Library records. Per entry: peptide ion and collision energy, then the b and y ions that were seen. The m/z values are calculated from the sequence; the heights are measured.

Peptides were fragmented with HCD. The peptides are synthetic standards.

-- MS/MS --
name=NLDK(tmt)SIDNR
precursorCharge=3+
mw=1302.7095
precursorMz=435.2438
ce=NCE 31
m/z (Th)	RelativeIntensity	Annotation
787.451	0.020	b5
604.305	0.260	y5
595.341	0.130	y8^2
565.306	0.010	b8^2
538.799	1.000	y7^2
517.273	0.090	y4
481.285	0.340	y6^2
404.189	0.240	y3
350.713	0.020	b4^2
343.161	0.020	b3
289.162	0.660	y2
228.134	0.100	b2
175.119	0.160	y1

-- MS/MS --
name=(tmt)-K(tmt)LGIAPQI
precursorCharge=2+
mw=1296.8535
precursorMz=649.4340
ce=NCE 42
m/z (Th)	RelativeIntensity	Annotation
941.655	0.241	b5
870.618	0.425	b4
757.534	0.621	b3
700.512	0.161	b2
587.428	0.356	b1
583.887	0.115	b7^2
519.857	0.069	b6^2
471.331	0.885	b5^2
435.812	1.000	b4^2
428.250	0.046	y4
357.213	0.414	y3
260.160	0.138	y2
132.102	0.023	y1

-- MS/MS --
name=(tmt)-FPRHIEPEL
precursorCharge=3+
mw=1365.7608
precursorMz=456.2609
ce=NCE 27
m/z (Th)	RelativeIntensity	Annotation
618.340	0.830	b8^2
553.819	0.090	b7^2
505.293	1.000	b6^2
440.771	0.110	b5^2
384.229	0.070	b4^2
377.239	0.020	b1
358.197	0.100	y3
261.145	0.010	y2
132.102	0.200	y1

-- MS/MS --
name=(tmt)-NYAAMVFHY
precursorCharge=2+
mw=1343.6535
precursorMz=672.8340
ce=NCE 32
m/z (Th)	RelativeIntensity	Annotation
1026.528	0.720	b7
879.460	1.000	b6
780.391	0.890	b5
696.317	0.010	y5
649.351	0.470	b4
582.297	0.110	b8^2
578.314	0.130	b3
565.277	0.030	y4
507.276	0.060	b2
466.208	0.120	y3
344.213	0.040	b1
319.140	0.510	y2

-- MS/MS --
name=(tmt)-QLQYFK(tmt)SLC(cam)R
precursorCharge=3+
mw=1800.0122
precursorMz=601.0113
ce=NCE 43
m/z (Th)	RelativeIntensity	Annotation
1330.714	0.030	y8
1202.655	0.080	y7
1039.592	0.060	y6
909.503	0.110	b5
892.524	0.060	y5
813.958	0.070	b9^2
762.435	0.180	b4
733.942	0.060	b8^2
722.403	0.150	y9^2
677.400	0.180	b7^2
665.861	0.050	y8^2
633.884	0.220	b6^2
601.831	0.080	y7^2
599.371	0.540	b3
535.266	0.200	y4
520.300	0.040	y6^2
471.313	0.450	b2
448.234	0.090	y3
446.765	0.030	y5^2
358.229	1.000	b1
335.150	0.120	y2
175.119	0.710	y1
120.081	0.270	immonium F